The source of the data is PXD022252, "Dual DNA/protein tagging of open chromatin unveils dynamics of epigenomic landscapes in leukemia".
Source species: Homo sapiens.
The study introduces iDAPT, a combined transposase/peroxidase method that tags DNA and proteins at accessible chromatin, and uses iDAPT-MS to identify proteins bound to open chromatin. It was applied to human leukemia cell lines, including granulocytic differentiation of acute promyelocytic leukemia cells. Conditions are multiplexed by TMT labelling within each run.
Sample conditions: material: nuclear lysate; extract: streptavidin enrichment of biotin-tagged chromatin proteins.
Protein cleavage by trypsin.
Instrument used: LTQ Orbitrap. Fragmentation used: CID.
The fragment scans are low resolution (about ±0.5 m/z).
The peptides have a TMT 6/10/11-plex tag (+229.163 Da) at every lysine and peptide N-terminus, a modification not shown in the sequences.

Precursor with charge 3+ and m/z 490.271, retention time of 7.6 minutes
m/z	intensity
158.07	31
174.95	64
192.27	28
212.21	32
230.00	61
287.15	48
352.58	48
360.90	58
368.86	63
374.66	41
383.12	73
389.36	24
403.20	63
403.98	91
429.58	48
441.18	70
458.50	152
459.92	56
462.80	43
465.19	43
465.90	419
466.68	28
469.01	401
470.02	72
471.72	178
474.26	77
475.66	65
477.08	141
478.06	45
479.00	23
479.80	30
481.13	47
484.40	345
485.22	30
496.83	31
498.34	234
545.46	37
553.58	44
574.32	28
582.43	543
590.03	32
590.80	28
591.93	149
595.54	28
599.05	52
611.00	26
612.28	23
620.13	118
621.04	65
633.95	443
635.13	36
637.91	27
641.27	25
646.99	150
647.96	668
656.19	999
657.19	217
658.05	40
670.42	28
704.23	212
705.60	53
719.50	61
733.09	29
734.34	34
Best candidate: GPGGPR[+14.0157]GGLGGGMR
ID confidence: good, 90%
Modified residues: methylation on R6
Molecular formula: C58[13C]4H106N21[15N]O17S
Bond coverage: 7 of 13
Protein match: Ras GTPase-activating protein-binding protein 1 (G3BP1, Q13283)
Protein positions: 430-443
Residues whose order the peaks leave open: P2-G3, P5-R6, G7-L9
Explained peaks: b13++ 647.96, b12++ 582.43, precursor-H2O+++ 484.40, b4 498.34, y8 704.23, y13++ 591.93, y5 477.08, b3 441.18, y1 174.95, y8++ 352.58, b1 287.15, y5 13C 478.06